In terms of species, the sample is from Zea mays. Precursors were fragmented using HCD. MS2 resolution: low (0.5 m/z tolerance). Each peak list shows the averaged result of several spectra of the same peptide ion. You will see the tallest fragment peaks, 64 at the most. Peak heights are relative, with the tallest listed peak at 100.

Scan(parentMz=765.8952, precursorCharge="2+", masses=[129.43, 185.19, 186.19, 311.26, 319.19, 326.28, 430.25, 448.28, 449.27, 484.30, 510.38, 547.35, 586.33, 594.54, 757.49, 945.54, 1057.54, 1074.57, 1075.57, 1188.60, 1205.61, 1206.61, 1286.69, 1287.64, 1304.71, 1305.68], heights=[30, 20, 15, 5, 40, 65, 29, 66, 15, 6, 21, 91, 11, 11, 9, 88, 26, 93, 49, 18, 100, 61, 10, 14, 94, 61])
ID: IIVMENGNIVEDGK [confident]
Mods: none; Molecular formula: C65H111N17O23S; Calculated monoisotopic mass: 1529.7759 Da; Explained intensity: 90%
Fragment matches: y3 = 319.19; b3 = 326.28; y4-H2O = 430.25; y4 = 448.28; y4 13C = 449.27; y5 = 547.35; b5 = 586.33; y11-H2O++ = 594.54; y9 = 945.54; y10-NH3 = 1057.54; y10 = 1074.57; y10 13C = 1075.57; y11-NH3 = 1188.60; y11 = 1205.61; y11 13C = 1206.61; y12-H2O = 1286.69; y12-NH3 = 1287.64; y12 = 1304.71; y12 13C = 1305.68